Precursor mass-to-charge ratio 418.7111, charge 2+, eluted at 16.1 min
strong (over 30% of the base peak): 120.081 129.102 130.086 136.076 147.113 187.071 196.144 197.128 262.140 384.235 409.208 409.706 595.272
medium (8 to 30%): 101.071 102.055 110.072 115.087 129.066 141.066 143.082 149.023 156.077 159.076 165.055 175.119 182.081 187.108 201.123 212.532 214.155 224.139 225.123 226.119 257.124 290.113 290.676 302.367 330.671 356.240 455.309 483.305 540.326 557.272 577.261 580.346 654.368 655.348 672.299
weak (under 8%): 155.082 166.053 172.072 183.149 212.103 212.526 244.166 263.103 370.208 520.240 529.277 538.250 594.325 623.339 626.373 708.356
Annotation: y1 +K at 147.113; y2 +D at 262.140; y3 +F at 409.208; y4 +E at 538.250; y5 +G at 595.272; y6 +L at 708.356; y1-H2O at 129.102; y1-NH3 at 130.086; y4-H2O at 520.240; y5-H2O at 577.261; b2-H2O at 224.139; b2-NH3 at 225.123; b5-H2O at 557.272; b6-H2O at 672.299; a1 at 101.071; a2 at 214.155; parent-H2O^2 at 409.706; internal-GE-CO at 159.076; internal-GE at 187.071; internal-FD at 263.103; imm E at 102.055; imm F at 120.081
Potential peptides:
1) QLGEFDK (secure, 99%)
PTMs: none
Chemical formula: C37H57N9O13
Monoisotopic mass: 835.4076 Da
Precursor error: +0.1 ppm
Explained intensity: 49%
Bond coverage: 6 of 6
Protein: Coiled coil domain protein (ceg25, A0A378K4X2)
Residues: 212-218
Organism: Legionella pneumophila

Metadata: The sample originates from Legionella pneumophila. Digested with trypsin. Instrument used: Q Exactive. Fragmentation used: HCD.